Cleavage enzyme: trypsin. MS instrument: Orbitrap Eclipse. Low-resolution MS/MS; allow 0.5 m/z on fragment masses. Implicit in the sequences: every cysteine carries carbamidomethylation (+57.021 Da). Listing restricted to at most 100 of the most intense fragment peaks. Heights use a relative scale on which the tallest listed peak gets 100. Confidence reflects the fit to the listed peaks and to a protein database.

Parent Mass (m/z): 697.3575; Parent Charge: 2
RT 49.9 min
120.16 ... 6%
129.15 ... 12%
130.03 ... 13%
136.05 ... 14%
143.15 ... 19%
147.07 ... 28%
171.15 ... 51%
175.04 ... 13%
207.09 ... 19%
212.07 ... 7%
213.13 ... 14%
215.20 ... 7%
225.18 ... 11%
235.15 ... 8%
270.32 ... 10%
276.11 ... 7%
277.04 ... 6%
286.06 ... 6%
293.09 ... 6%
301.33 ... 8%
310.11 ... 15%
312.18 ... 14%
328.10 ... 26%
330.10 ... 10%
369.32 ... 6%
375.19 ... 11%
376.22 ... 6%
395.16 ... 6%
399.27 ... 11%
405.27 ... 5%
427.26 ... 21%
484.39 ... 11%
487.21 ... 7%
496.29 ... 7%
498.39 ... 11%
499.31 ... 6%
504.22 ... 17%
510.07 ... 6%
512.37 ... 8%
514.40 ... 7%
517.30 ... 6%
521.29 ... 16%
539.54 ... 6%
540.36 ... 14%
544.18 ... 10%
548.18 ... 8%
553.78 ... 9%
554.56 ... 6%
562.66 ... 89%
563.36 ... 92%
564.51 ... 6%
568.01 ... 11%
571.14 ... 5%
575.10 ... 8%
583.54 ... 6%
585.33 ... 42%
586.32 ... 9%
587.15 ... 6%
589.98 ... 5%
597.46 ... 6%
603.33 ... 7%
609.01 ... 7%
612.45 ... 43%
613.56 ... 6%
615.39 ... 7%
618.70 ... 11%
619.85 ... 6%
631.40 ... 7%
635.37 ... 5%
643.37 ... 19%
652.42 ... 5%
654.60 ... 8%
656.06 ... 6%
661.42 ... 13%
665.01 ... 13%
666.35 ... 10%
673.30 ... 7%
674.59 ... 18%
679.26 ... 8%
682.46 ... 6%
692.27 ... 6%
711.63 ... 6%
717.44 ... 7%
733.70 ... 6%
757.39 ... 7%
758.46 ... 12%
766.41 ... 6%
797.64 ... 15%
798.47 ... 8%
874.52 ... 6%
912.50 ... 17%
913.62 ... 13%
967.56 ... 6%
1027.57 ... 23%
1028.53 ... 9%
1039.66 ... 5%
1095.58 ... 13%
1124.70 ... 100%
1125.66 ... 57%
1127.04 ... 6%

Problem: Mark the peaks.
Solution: 143.15 -> a2, 171.15 -> b2, 175.04 -> y1, 270.32 -> b3, 312.18 -> y2, 399.27 -> y7^2, 498.39 -> y4, 514.40 -> y9^2, 562.66 -> y10^2, 585.33 -> y5, 586.32 -> y5 isotope, 597.46 -> b6, 612.45 -> y11^2, 912.50 -> y8, 1027.57 -> y9, 1028.53 -> y9 isotope, 1124.70 -> y10, 1125.66 -> y10 isotope

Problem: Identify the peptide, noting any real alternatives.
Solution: GIVPDDVLSGEHR [99%]

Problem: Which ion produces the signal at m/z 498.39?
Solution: m/z 498.39 is due to y4, that is, the last 4 residues (GEHR), charge 1+.

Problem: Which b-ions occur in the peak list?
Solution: b2, b3 and b6.